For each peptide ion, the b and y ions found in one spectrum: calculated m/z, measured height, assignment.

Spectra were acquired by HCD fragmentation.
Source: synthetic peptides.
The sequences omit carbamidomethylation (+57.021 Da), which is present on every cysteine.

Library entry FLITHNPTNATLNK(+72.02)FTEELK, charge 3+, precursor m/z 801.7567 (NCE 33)
147.113 (26.1) <y1>
260.197 (27.9) <y2>
261.160 (48.2) <b2>
363.700 (2.1) <b6(2+)>
374.244 (4.4) <b3>
389.239 (14.1) <y3>
462.751 (3.5) <b8(2+)>
483.761 (4.9) <y7(2+)>
518.282 (19.4) <y4>
519.772 (7.8) <b9(2+)>
540.782 (6.0) <y8(2+)>
555.291 (12.2) <b10(2+)>
605.814 (4.6) <b11(2+)>
612.350 (13.0) <b5>
619.330 (50.9) <y5>
726.393 (52.5) <b6>
766.398 (85.4) <y6>
819.436 (11.1) <b14(2+)>
924.494 (12.2) <b8>
966.514 (42.8) <y7>
1038.537 (17.7) <b9>
1080.557 (100.0) <y8>
1109.574 (26.7) <b10>
1193.641 (57.1) <y9>
1210.621 (12.9) <b11>
1294.689 (21.8) <y10>
1323.706 (4.8) <b12>
1365.726 (7.8) <y11>
1437.749 (11.4) <b13>
1479.769 (9.5) <y12>
1677.869 (4.3) <y14>

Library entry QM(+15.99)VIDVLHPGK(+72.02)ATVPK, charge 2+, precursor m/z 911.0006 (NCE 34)
147.113 (20.3) <y1>
244.166 (100.0) <y2>
276.101 (18.2) <b2>
343.234 (4.5) <y3>
375.170 (7.6) <b3>
444.282 (4.6) <y4>
488.254 (3.2) <b4>
603.281 (4.2) <b5>
702.349 (6.1) <b6>
869.509 (43.2) <y8>
952.492 (5.9) <b8>
1006.568 (15.5) <y9>
1119.652 (6.6) <y10>
1218.720 (5.6) <y11>
1333.747 (10.5) <y12>
1446.832 (4.9) <y13>

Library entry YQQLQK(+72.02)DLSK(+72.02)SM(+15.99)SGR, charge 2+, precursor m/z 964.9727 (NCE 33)
175.119 (10.5) <y1>
232.140 (8.5) <y2>
292.129 (100.0) <b2>
319.172 (15.9) <y3>
420.188 (75.7) <b3>
466.208 (12.5) <y4>
533.272 (19.6) <b4>
553.240 (44.8) <y5>
661.330 (5.3) <b5>
753.356 (21.7) <y6>
840.388 (53.1) <y7>
861.446 (5.6) <b6>
953.472 (36.3) <y8>
976.473 (4.4) <b7>
1068.499 (66.3) <y9>
1089.557 (1.8) <b8>
1268.615 (59.5) <y10>
1396.674 (50.2) <y11>
1509.758 (34.0) <y12>
1637.816 (12.9) <y13>

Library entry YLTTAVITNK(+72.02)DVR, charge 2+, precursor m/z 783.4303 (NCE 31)
175.119 (33.8) <y1>
274.187 (62.7) <y2>
277.155 (43.8) <b2>
378.202 (13.2) <b3>
389.214 (8.8) <y3>
402.714 (1.3) <y6(2+)>
459.256 (4.0) <y7(2+)>
479.250 (2.1) <b4>
508.790 (0.6) <y8(2+)>
544.309 (1.0) <y9(2+)>
550.287 (8.4) <b5>
589.327 (7.6) <b10(2+)>
589.330 (7.6) <y4>
645.357 (1.7) <y11(2+)>
649.356 (6.1) <b6>
696.374 (0.3) <b12(2+)>
703.373 (20.8) <y5>
762.440 (0.9) <b7>
804.421 (61.8) <y6>
917.505 (100.0) <y7>
1016.573 (73.0) <y8>
1087.611 (37.8) <y9>
1177.646 (0.1) <b10>
1188.658 (37.4) <y10>
1289.706 (33.6) <y11>
1402.790 (0.5) <y12>

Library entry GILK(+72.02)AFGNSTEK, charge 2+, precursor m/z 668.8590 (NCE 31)
147.113 (25.1) <y1>
171.113 (42.7) <b2>
284.197 (16.3) <b3>
318.153 (1.5) <y6(2+)>
377.203 (20.4) <y3>
464.235 (9.0) <y4>
527.264 (3.4) <y9(2+)>
531.285 (4.8) <b10(2+)>
555.350 (6.8) <b5>
578.278 (5.3) <y5>
583.806 (11.0) <y10(2+)>
635.299 (29.6) <y6>
782.368 (41.9) <y7>
853.405 (100.0) <y8>
960.515 (0.3) <b9>
1053.521 (19.9) <y9>
1061.563 (0.6) <b10>
1166.605 (8.6) <y10>